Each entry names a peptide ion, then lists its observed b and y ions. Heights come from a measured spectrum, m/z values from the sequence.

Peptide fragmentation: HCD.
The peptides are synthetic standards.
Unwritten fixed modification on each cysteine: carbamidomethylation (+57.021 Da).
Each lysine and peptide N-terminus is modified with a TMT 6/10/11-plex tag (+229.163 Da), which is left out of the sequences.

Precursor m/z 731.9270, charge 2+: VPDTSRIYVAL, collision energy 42
132.102 7 y1
203.139 8 y2
302.207 1 y3
329.239 100 b1
443.253 17 b6 2+
499.795 2 b7 2+
541.318 29 b3
581.327 9 b8 2+
630.861 3 b9 2+
642.366 16 b4
666.380 1 b10 2+
729.398 5 b5
734.456 3 y6
821.488 4 y7
922.536 43 y8
1037.563 3 y9
1134.615 49 y10

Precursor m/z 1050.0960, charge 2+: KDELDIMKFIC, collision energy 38
179.048 15 y1
292.133 5 y2
530.308 12 b5 2+
586.850 5 b6 2+
587.428 24 b1
652.370 7 b7 2+
702.455 64 b2
796.459 23 y4
830.999 100 b8 2+
831.498 81 b3
904.533 75 b9 2+
927.499 17 y5
944.582 13 b4
961.075 25 b10 2+
1040.583 25 y6
1059.609 91 b5
1155.610 8 y7
1172.693 24 b6
1268.694 5 y8
1303.733 17 b7
1397.737 6 y9

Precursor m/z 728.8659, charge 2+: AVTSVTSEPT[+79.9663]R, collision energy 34
175.119 78 y1
301.207 70 b1
400.276 48 b2
453.186 5 y3
501.323 24 b3
588.355 33 b4
687.424 38 b5
788.472 30 b6
875.504 29 b7
1004.546 100 b8

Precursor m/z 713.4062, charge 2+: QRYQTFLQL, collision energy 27
260.160 11 y2
373.245 4 y3
403.230 1 b4 2+
453.753 3 b5 2+
514.330 2 b2
520.313 1 y4
527.288 12 b6 2+
583.830 27 b7 2+
647.859 100 b8 2+
677.393 2 b3
805.452 3 b4
906.500 3 b5
1053.568 5 b6
1068.584 1 y8
1166.652 12 b7

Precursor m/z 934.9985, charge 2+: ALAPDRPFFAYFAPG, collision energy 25
173.092 22 y2
244.129 5 y3
301.207 4 b1
414.291 4 b2
485.328 8 b3
658.372 2 b10 2+
697.408 6 b5
739.903 7 b11 2+
813.438 23 b12 2+
848.956 100 b13 2+
853.509 1 b6
897.482 2 b14 2+
1172.589 4 y10
1384.668 3 y12
1455.706 2 y13
1478.799 1 b11
1625.868 1 b12
1696.905 5 b13

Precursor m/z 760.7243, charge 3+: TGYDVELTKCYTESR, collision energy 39
175.119 55 y1
262.151 100 y2
331.218 25 b1
388.239 20 b2
391.194 4 y3
492.241 9 y4
551.303 13 b3
586.800 7 y7 2+
637.324 9 y8 2+
655.305 10 y5
666.330 92 b4
693.866 23 y9 2+
733.419 13 b9 2+
758.387 5 y10 2+
765.398 23 b5
807.922 32 y11 2+
813.434 9 b10 2+
815.335 13 y6
865.435 7 y12 2+
894.441 36 b6
894.966 7 b11 2+
945.490 4 b12 2+
975.477 9 y14 2+
1007.525 10 b7
1010.011 9 b13 2+
1053.527 23 b14 2+
1108.572 4 b8
1273.641 7 y8